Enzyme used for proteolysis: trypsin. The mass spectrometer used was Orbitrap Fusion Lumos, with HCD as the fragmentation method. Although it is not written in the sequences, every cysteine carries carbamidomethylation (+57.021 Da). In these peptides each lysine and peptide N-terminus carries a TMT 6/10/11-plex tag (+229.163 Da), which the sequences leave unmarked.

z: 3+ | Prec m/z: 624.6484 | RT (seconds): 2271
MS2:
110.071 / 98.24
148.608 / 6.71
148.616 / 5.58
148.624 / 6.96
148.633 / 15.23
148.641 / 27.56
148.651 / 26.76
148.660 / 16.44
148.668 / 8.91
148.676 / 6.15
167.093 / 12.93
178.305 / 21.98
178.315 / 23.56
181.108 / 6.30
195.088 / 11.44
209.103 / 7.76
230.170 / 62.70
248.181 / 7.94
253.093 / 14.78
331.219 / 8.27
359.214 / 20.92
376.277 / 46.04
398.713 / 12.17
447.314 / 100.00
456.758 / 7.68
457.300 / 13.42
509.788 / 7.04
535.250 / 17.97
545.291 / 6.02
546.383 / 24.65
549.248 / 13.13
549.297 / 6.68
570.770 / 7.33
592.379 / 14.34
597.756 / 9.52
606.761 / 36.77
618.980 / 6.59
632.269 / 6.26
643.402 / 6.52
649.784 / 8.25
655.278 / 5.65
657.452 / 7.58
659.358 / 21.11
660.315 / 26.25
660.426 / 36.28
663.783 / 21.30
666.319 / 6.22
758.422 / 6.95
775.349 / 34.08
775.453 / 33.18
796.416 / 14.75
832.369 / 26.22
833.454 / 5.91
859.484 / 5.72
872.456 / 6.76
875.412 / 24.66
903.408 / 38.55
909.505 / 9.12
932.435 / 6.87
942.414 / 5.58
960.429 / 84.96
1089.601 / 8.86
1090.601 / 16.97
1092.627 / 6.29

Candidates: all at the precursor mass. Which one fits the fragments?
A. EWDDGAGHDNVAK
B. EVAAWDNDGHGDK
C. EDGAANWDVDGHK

Option A.

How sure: firm, 99%
Interpreted peaks: 110.071 -> imm. H, 167.093 -> internal GH-CO, 195.088 -> internal GH, 230.170 -> whole tag, 253.093 -> internal HD, 331.219 -> a1, 359.214 -> b1, 376.277 -> y1, 447.314 -> y2, 456.758 -> y6++, 545.291 -> b2, 546.383 -> y3, 549.248 -> b8++, 549.297 -> y9++, 597.756 -> b9-H2O++, 606.761 -> b9++, 618.980 -> precursor-NH3+++, 643.402 -> y4-NH3, 660.315 -> b3, 660.426 -> y4, 663.783 -> b10++, 758.422 -> y5-NH3, 775.349 -> b4, 775.453 -> y5, 832.369 -> b5, 875.412 -> a6, 903.408 -> b6, 932.435 -> a7, 942.414 -> b7-H2O, 960.429 -> b7